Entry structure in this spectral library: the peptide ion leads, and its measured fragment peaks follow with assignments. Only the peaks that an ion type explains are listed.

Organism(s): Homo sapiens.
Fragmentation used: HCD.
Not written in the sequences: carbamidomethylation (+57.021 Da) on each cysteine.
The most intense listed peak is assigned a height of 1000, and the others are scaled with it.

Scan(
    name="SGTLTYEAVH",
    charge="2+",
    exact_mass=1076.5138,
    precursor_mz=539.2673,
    mzs=[110.072, 117.066, 136.076, 141.066, 145.061, 156.077, 159.077, 187.145, 197.129, 201.088, 215.140, 218.115, 228.099, 237.123, 246.109, 255.147, 265.119, 293.114, 298.177, 316.187, 326.184, 331.199, 341.183, 359.193, 364.151, 376.152, 394.161, 407.710, 437.214, 442.233, 455.227, 458.234, 460.241, 463.220, 465.199, 486.745, 618.290, 701.331, 719.339, 734.342, 814.406, 832.424],
    intensities=[234, 47, 65, 12, 99, 1000, 35, 235, 71, 64, 119, 85, 318, 95, 427, 234, 117, 79, 28, 12, 171, 32, 99, 21, 148, 22, 99, 23, 123, 50, 184, 174, 23, 33, 227, 34, 392, 48, 549, 12, 33, 168],
    annotation=["imm(H)", "a2", "imm(Y)", "internal GT-18", "b2", "y1", "internal GT", "internal TL-28", "internal TL-18", "internal EA", "internal TL", "a3", "b3-18", "internal TY-28", "b3", "y2", "internal TY", "internal YE", "internal TLT-18", "internal TLT", "y3", "a4", "b4-18", "b4", "internal YEA", "internal TYE-18", "internal TYE", "y7-18^2+", "y4-18", "b5-18", "y4", "y8-18^2+", "b5", "internal YEAV", "internal TYEA", "y9-18^2+", "y5", "y6-18", "y6", "b7-18", "y7-18", "y7"]
)
Estimated confidence: 0.99

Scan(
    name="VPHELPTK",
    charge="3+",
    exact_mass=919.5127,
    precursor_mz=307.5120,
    mzs=[110.072, 129.103, 130.087, 147.113, 173.111, 207.124, 230.150, 235.120, 248.161, 249.100, 267.110, 327.205, 334.191, 345.214, 362.183, 362.704, 364.162, 380.194, 402.224, 411.231, 458.300, 463.233, 477.245, 569.338, 587.340, 675.344, 724.398],
    intensities=[225, 356, 205, 356, 88, 148, 40, 692, 199, 44, 154, 70, 60, 596, 183, 995, 252, 162, 90, 1000, 201, 60, 270, 128, 395, 68, 397],
    annotation=["imm(H)", "y1-18", "y1-17", "y1", "y3^2+", "internal PH-28", "y2-18", "internal PH", "y2", "internal HE-18", "internal HE", "y3-18", "b3", "y3", "internal HEL-18", "y6^2+", "internal PHE", "internal HEL", "y7-18^2+", "y7^2+", "y4", "b4", "internal PHEL", "y5-18", "y5", "internal PHELPT", "y6"]
)
Estimated confidence: 0.99